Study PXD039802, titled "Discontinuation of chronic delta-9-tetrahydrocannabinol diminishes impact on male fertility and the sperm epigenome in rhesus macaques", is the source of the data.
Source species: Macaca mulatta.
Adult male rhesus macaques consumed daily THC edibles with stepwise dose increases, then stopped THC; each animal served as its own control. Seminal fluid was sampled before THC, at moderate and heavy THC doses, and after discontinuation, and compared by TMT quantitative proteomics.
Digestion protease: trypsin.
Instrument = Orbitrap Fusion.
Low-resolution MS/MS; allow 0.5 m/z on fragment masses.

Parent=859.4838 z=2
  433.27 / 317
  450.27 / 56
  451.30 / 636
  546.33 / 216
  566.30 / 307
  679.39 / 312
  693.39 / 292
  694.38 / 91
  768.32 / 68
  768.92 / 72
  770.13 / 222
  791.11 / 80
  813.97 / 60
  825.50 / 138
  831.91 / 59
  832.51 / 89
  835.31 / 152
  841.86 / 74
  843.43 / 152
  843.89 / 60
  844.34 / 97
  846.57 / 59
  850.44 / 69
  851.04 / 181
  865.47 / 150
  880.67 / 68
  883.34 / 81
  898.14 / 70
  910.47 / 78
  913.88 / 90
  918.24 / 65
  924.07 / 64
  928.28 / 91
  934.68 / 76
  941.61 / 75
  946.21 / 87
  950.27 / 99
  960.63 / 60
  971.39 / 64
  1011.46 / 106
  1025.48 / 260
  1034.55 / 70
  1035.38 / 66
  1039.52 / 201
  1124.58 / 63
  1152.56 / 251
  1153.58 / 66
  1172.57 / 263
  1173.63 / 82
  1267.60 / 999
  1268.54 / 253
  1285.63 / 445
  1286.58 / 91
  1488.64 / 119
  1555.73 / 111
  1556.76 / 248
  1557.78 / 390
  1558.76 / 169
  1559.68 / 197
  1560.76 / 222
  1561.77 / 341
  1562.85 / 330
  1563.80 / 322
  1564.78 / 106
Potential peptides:
#1 [+304.2071]-QLFC[+57.0215]WLDK[+304.2071] (confidence 0.50)
#2 [+304.2071]-QLFC[+57.0215]WIDK[+304.2071] (confidence 0.50)
Fragment matches under the best match:
mz,ion
433.27,b1
451.30,y1
546.33,b2
566.30,y2
679.39,y3
693.39,b3
694.38,b3 M+1
835.31,b4-18
850.44,prec-18^2
865.47,y4
1011.46,a5
1025.48,y5
1039.52,b5
1124.58,a6
1152.56,b6
1153.58,b6 M+1
1172.57,y6
1173.63,y6 M+1
1267.60,b7
1268.54,b7 M+1
1285.63,y7
1286.58,y7 M+1